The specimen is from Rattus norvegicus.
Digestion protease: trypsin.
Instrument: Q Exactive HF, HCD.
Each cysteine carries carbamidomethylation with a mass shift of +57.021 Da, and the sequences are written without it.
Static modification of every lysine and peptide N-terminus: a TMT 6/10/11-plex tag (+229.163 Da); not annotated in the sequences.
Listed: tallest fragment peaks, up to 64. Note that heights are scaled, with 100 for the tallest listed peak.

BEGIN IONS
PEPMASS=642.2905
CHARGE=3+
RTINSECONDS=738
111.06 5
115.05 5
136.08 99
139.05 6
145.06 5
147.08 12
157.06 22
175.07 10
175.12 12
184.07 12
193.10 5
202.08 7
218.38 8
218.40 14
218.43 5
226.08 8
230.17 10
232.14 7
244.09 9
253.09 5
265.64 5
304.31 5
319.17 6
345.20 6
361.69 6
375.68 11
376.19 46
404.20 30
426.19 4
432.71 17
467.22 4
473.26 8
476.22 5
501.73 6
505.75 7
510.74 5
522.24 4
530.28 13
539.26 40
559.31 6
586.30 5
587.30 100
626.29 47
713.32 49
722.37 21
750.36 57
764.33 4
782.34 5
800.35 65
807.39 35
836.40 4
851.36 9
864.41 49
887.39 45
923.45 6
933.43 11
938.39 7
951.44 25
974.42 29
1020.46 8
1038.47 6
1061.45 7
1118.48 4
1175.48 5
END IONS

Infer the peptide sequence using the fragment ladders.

The precursor has m/z 642.2905 and charge 3+, which gives a neutral mass of 1923.850 Da.

y ions: C-terminus first, starting mass water plus a proton (19.018):
y1 175.12: +156.10 = R
y2 232.14: +57.02 = G
y3 319.17: +87.03 = S
y4 376.19: +57.02 = G
y5 539.26: +163.07 = Y
y6 626.29: +87.03 = S
y7 713.32: +87.03 = S
y8 800.35: +87.03 = S
y9 887.39: +87.04 = S
y10 974.42: +87.03 = S
y11 1061.45: +87.03 = S
y12 1118.48: +57.03 = G
Spacing between the final y ion and MH+: 806.38 = a stretch that the mass alone does not identify

The b ladder begins at 1.007 (a proton) and is read from the N-terminus:
b1 345.20: +344.19 = a gap consistent with D, after taking off the terminal +229.16
b2 473.26: +128.06 = Q
b3 530.28: +57.02 = G
b4 587.30: +57.02 = G
b5 750.36: +163.06 = Y
b6 807.39: +57.03 = G
b7 864.41: +57.02 = G
b8 951.44: +87.03 = S
b9 1038.47: +87.03 = S

Sequence with mass gaps: [344.19]QGGYGGSSSSSSYGSGR.

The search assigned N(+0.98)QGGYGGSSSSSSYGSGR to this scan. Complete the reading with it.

344.19 = (+229.16)-N(+0.98) (calculated 344.190)
Whole peptide: calculated 1923.840 Da, measured 1923.850.

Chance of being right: 0.98
Interpreted peaks:
| m/z | ion |
|---|---|
| 175.12 | y1+ |
| 232.14 | y2+ |
| 319.17 | y3+ |
| 376.19 | y4+ |
| 539.26 | y5+ |
| 626.29 | y6+ |
| 713.32 | y7+ |
| 800.35 | y8+ |
| 887.39 | y9+ |
| 974.42 | y10+ |
| 1061.45 | y11+ |
| 1118.48 | y12+ |
| 345.20 | b1+ |
| 473.26 | b2+ |
| 530.28 | b3+ |
| 587.30 | b4+ |
| 750.36 | b5+ |
| 807.39 | b6+ |
| 864.41 | b7+ |
| 951.44 | b8+ |
| 1038.47 | b9+ |
| 782.34 | y8-H2O+ |
| 933.43 | b8-H2O+ |
| 1020.46 | b9-H2O+ |
| 722.37 | a5+ |
| 115.05 | internal-GG |
| 145.06 | internal-GS |
| 147.08 | internal-SS-CO |
| 157.06 | internal-SS-H2O |
| 175.07 | internal-SS |
| 184.07 | internal-GGS-H2O |
| 202.08 | internal-GGS |
| 136.08 | Y immonium |
| 230.17 | intact tag |